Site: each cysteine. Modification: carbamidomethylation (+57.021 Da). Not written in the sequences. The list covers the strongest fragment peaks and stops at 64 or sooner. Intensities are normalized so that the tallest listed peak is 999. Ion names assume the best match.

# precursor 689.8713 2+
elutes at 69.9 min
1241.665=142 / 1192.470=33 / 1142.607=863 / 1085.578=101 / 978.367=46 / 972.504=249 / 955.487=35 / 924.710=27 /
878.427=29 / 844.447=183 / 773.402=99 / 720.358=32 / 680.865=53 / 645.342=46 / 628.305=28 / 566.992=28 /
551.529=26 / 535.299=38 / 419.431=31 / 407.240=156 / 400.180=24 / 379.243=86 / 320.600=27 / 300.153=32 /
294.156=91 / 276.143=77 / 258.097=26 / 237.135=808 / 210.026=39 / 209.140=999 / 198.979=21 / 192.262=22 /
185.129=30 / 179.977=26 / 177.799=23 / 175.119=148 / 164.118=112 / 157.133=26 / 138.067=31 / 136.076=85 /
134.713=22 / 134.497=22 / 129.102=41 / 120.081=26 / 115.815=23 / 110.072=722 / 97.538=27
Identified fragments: {"175.119": "y1", "645.342": "y5", "773.402": "y6", "844.447": "y7", "972.504": "y8", "1085.578": "y9", "1142.607": "y10", "1241.665": "y11", "237.135": "b2", "294.156": "b3", "407.240": "b4", "535.299": "b5", "955.487": "y8-NH3", "276.143": "b3-H2O", "209.140": "a2", "379.243": "a4", "680.865": "parent-H2O(2+)", "110.072": "imm(H)"}
Potential peptides:
- HVGIQAQANWVR (0.99)
PTMs: none
Matched intensity: 84%
Cleavages seen: 8 of 11
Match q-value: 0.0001
Observed mass: 1377.728 Da

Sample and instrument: Protease used: trypsin.